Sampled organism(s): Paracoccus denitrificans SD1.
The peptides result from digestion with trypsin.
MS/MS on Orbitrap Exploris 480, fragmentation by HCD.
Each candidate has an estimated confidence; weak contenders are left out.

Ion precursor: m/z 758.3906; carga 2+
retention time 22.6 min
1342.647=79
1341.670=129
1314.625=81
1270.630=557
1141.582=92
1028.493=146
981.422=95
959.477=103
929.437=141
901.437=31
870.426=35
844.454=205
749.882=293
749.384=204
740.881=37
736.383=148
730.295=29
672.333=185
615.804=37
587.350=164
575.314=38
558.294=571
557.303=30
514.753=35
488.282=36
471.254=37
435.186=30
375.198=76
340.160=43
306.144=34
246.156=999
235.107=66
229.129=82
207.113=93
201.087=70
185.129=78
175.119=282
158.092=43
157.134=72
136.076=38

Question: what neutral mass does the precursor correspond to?
(m/z − 1.00728) × 2 = 1514.767 Da.

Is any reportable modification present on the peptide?
No, none.

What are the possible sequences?
1. IATDRDQEVIEAR: very high, 99%

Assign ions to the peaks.
a(2) (157.134), y(1)-NH3 (158.092), y(1) (175.119), b(2) (185.129), int EA (201.087), y(2)-NH3 (229.129), y(2) (246.156), y(3) (375.198), y(4)-NH3 (471.254), y(4) (488.282), b(9) 2+ (514.753), b(5) (557.303), y(9) 2+ (558.294), y(5) (587.350), y(10) 2+ (615.804), b(6) (672.333), precursor-H2O 2+ (749.384), precursor-NH3 2+ (749.882), y(7) (844.454), a(8) (901.437), b(8) (929.437), y(8) (959.477), b(9) (1028.493), b(10) (1141.582), b(11) (1270.630), y(11)-NH3 (1314.625), b(12) (1341.670)

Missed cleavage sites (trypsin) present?
1, on the C-terminal side of R5.